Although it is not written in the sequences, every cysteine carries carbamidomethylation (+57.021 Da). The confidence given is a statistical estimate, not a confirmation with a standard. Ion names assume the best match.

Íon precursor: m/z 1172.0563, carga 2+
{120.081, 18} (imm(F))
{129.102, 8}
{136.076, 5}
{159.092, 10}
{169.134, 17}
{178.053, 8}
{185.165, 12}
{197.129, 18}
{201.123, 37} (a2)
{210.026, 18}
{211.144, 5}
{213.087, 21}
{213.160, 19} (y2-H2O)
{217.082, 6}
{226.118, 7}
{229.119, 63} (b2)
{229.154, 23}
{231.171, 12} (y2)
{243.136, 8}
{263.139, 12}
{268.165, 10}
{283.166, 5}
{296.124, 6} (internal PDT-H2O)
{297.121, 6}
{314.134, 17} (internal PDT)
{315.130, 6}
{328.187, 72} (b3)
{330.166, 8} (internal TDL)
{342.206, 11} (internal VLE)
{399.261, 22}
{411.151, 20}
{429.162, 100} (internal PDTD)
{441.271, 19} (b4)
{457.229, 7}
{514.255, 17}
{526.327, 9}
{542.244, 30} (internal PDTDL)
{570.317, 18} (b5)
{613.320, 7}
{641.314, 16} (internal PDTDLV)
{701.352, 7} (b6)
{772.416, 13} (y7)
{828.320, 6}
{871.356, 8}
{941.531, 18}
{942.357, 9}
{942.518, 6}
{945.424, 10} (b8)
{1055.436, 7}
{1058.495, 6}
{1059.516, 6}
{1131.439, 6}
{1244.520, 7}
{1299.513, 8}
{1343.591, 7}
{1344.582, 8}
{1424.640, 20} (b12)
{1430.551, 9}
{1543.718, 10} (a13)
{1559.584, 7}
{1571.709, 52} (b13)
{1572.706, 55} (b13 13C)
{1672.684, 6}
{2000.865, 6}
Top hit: DIVLEMDEINHDFPDTDLVL
Est. probability: 99%
Next best: -
Calculated mass: 2342.0988 Da | Bond coverage: 9 of 19 | Protein: NAD(P) transhydrogenase, mitochondrial (NNT, Q13423) | Residues: 985-1004 | Precursor neutral mass: 2342.098 Da | Order not shown by the fragments: D1-I2, D7-E8, I9-D12, P14-L18, V19-L20

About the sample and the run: Species sampled: Homo sapiens. Experimental condition: material: prefrontal cortex, sarkosyl-insoluble filament extract; clinical group: FTLD-TDP type C; extract: sarkosyl-insoluble, chymotrypsin digest; fraction: 3. Cleaved with chymotrypsin. Instrument: Q Exactive Plus, HCD.